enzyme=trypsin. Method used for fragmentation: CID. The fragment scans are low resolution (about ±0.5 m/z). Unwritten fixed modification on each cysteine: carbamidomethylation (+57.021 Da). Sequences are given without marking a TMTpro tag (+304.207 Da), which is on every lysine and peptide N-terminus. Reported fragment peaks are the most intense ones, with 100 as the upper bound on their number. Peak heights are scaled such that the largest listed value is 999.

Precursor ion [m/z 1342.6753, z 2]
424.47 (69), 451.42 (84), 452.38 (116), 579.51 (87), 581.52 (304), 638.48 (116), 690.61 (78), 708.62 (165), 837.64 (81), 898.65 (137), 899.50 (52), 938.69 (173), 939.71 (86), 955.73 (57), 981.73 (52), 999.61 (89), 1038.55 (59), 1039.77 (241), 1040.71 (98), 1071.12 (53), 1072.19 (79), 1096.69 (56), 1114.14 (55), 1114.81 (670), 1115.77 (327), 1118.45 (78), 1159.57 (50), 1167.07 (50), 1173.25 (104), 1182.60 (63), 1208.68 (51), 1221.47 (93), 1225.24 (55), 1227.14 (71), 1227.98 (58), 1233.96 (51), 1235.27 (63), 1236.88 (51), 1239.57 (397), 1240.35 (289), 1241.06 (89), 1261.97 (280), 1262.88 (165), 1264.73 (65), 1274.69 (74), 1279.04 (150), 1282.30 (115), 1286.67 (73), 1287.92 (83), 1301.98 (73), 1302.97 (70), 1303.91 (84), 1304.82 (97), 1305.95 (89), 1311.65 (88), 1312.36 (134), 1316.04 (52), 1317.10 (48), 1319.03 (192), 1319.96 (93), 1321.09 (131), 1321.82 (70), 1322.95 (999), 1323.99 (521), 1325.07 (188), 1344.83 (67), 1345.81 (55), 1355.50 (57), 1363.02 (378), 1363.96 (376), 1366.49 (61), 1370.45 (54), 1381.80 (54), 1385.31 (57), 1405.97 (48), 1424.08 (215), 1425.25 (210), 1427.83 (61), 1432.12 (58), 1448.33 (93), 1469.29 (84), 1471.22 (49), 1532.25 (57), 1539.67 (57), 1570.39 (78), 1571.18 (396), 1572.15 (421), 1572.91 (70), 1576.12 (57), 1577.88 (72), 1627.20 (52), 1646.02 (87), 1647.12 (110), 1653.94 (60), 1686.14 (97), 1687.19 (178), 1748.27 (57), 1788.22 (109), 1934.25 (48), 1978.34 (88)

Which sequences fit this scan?
FEGPYTDFTPWTTEEQK (0.99)

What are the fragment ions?
424.47 = a1 | 451.42 = y1 | 452.38 = b1 | 579.51 = y2 | 581.52 = b2 | 638.48 = b3 | 690.61 = y3-H2O | 708.62 = y3 | 837.64 = y4 | 898.65 = b5 | 899.50 = b5 isotope | 938.69 = y5 | 939.71 = y5 isotope | 981.73 = b6-H2O | 999.61 = b6 | 1039.77 = y6 | 1040.71 = y6 isotope | 1096.69 = b7-H2O | 1114.81 = b7 | 1115.77 = b7 isotope | 1261.97 = b8 | 1262.88 = b8 isotope | 1322.95 = y8 | 1323.99 = y8 isotope | 1344.83 = b9-H2O | 1345.81 = b9-H2O isotope | 1363.02 = b9 | 1363.96 = b9 isotope | 1405.97 = y9-H2O | 1424.08 = y9 | 1425.25 = y9 isotope | 1571.18 = y10 | 1572.15 = y10 isotope | 1646.02 = b11 | 1647.12 = b11 isotope | 1686.14 = y11

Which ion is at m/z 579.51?
Peak at m/z 579.51, assigned y2: the last 2 residues (QK), charge 1+.

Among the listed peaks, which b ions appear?
b1, b2, b3, b5, b6, b7, b8, b9 and b11.

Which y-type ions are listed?
y1, y2, y3, y4, y5, y6, y8, y9, y10 and y11.

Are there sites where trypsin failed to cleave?
No missed cleavages.